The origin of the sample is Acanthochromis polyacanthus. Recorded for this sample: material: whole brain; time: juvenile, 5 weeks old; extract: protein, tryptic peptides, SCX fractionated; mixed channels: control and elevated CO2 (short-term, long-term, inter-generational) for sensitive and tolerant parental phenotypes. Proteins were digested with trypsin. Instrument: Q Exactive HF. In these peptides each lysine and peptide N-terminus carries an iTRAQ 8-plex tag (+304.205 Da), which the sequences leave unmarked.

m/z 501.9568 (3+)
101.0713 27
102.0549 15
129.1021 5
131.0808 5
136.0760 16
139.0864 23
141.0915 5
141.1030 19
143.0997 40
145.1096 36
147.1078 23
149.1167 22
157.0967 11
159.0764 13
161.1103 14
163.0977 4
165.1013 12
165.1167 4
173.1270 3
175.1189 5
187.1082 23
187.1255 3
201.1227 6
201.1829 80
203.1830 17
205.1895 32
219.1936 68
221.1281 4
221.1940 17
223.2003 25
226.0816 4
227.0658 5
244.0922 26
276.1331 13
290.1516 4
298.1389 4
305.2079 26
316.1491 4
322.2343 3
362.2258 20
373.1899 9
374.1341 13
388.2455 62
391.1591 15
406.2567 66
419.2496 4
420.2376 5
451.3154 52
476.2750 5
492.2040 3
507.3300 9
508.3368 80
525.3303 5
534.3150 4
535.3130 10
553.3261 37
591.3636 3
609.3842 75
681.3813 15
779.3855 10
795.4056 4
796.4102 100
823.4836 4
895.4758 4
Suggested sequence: TFQDVTGK
P(correct): 99%
Modifications: only the fixed ones
Formula: C53[13C]14H110N16[15N]2O20
Calculated monoisotopic mass: 1502.8554 Da
Mass error: -4.5 ppm
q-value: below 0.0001
Precursor neutral mass: 1502.849 Da
Residues whose order the peaks leave open: none
Ions assigned:
101.0713 27 Q immonium
102.0549 15 unknown
129.1021 5 unknown
131.0808 5 unknown
136.0760 16 unknown
139.0864 23 unknown
141.0915 5 unknown
141.1030 19 unknown
143.0997 40 unknown
145.1096 36 unknown
147.1078 23 unknown
149.1167 22 unknown
157.0967 11 unknown
159.0764 13 unknown
161.1103 14 unknown
163.0977 4 unknown
165.1013 12 unknown
165.1167 4 unknown
173.1270 3 unknown
175.1189 5 unknown
187.1082 23 unknown
187.1255 3 unknown
201.1227 6 unknown
201.1829 80 unknown
203.1830 17 unknown
205.1895 32 unknown
219.1936 68 unknown
221.1281 4 unknown
221.1940 17 unknown
223.2003 25 unknown
226.0816 4 unknown
227.0658 5 unknown
244.0922 26 unknown
276.1331 13 unknown
290.1516 4 unknown
298.1389 4 int(DVT-H2O)
305.2079 26 unknown
316.1491 4 int(DVT)
322.2343 3 unknown
362.2258 20 unknown
373.1899 9 unknown
374.1341 13 unknown
388.2455 62 unknown
391.1591 15 int(FQD)
406.2567 66 b1
419.2496 4 unknown
420.2376 5 unknown
451.3154 52 y1
476.2750 5 y6++
492.2040 3 unknown
507.3300 9 unknown
508.3368 80 y2
525.3303 5 a2
534.3150 4 unknown
535.3130 10 b2-H2O
553.3261 37 b2
591.3636 3 unknown
609.3842 75 y3
681.3813 15 b3
779.3855 10 b4-NH3
795.4056 4 unknown
796.4102 100 b4
823.4836 4 y5
895.4758 4 b5